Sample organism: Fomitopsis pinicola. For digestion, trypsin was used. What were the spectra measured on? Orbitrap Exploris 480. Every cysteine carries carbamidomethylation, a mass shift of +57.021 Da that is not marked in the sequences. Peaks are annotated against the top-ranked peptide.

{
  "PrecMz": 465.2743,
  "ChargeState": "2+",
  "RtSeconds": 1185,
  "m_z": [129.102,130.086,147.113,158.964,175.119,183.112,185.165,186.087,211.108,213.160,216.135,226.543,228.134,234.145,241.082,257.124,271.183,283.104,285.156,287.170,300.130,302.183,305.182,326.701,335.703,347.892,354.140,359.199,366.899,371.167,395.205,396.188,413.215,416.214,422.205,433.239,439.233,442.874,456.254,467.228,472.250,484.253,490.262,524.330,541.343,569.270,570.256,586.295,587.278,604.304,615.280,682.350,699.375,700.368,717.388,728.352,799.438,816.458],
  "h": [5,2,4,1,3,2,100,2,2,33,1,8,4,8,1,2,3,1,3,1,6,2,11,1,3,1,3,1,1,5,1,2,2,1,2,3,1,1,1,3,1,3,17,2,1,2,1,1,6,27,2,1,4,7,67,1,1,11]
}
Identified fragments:
y1 +K 147.113
y2 +S 234.145
y3 +A 305.182
y4 +Q 433.239
y5 +G 490.262
y6 +N 604.304
y7 +L 717.388
y7++ 359.199
y8 +V 816.458
b2 +LV 213.160
y1-H2O 129.102
y1-NH3 130.086
y2-H2O 216.135
y3-H2O 287.170
y4-NH3 416.214
y5-H2O 472.250
y6-H2O 586.295
y6-NH3 587.278
y7-H2O 699.375
y7-NH3 700.368
y8-NH3 799.438
a2 185.165
internal GQ 186.087
internal LN 228.134
internal GQA 257.124
internal LNG 285.156
internal NGQ 300.130
internal NGQA 371.167
internal LNGQ 413.215
Shortlist:
#1 LVLNGQASK	0.99
Modifications: none; Molecular formula: C40H72N12O13; Calculated monoisotopic mass: 928.5342 Da; Explained intensity: 85%; Bonds covered: 8 of 8; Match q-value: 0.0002; Precursor neutral mass: 928.534 Da; Order taken from the database: none